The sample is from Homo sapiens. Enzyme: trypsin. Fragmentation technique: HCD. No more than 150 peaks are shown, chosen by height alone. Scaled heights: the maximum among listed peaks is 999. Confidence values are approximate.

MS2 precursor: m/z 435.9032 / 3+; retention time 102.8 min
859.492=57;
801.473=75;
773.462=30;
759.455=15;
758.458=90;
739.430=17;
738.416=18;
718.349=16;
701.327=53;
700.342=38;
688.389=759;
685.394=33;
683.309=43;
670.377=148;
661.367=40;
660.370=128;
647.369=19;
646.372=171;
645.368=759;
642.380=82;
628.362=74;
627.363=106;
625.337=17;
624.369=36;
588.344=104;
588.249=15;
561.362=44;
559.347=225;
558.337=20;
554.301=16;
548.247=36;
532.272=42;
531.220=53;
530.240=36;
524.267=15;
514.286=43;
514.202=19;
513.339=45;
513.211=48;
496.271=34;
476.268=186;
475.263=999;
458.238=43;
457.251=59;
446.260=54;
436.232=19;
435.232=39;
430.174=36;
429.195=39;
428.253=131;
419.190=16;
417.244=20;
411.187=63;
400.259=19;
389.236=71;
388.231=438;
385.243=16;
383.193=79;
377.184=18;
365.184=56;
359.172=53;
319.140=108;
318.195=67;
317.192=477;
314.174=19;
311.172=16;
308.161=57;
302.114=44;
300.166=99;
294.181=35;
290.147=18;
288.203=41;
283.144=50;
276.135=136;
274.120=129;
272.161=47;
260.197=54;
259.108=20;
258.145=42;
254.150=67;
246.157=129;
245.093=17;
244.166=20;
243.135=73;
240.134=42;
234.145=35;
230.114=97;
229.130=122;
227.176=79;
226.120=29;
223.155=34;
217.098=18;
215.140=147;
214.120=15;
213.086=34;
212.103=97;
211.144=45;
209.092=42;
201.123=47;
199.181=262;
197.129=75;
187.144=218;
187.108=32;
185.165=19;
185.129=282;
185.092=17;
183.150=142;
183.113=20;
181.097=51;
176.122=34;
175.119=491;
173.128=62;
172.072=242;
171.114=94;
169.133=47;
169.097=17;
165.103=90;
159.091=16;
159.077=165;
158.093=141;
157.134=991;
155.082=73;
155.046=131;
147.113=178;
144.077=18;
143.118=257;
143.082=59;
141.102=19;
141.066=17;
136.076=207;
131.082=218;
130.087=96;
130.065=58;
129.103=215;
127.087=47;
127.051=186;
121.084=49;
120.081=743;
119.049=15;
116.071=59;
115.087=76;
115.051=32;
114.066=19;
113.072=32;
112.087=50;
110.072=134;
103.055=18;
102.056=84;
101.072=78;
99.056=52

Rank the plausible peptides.
1. GNFQTIGLSAAAR [very high, 99%]

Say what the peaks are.
101.07 = Imm-Q | 112.09 = Imm-R-NH3 | 115.09 = int AA-CO | 120.08 = Imm-F | 121.08 = Imm-F 13C | 131.08 = int SA-CO | 141.07 = int SA-H2O | 143.08 = int AA | 143.12 = int IG-CO | 144.08 = a2 | 155.05 = b2-NH3 | 158.09 = y1-NH3 | 159.08 = int SA | 171.11 = int IG | 172.07 = b2 | 173.13 = int LS-CO | 175.12 = y1 | 176.12 = y1 13C | 183.11 = int LS-H2O | 187.14 = int TI-CO | 197.13 = int TI-H2O | 201.12 = int LS | 212.10 = int QT-H2O | 214.12 = int AAA | 215.14 = int TI | 229.13 = y2-NH3 | 230.11 = int QT | 240.13 = int GLS-H2O | 246.16 = y2 | 254.15 = int TIG-H2O | 258.15 = int GLS | 272.16 = int TIG | 276.14 = int FQ | 300.17 = y3-NH3 | 302.11 = b3-NH3 | 317.19 = y3 | 318.20 = y3 13C | 319.14 = b3 | 359.17 = int FQT-H2O | 377.18 = int FQT | 385.24 = int TIGL | 388.23 = y4 | 389.24 = y4 13C | 430.17 = b4-NH3 | 457.25 = y5-H2O | 458.24 = y5-NH3 | 475.26 = y5 | 476.27 = y5 13C | 530.24 = b5-H2O | 531.22 = b5-NH3 | 548.25 = b5 | 588.34 = y6 | 627.36 = y7-H2O | 628.36 = y7-H2O 13C | 645.37 = y7 | 646.37 = y7 13C | 647.37 = y7 13C2 | 700.34 = b7-H2O | 701.33 = b7-NH3 | 718.35 = b7 | 758.46 = y8 | 759.46 = y8 13C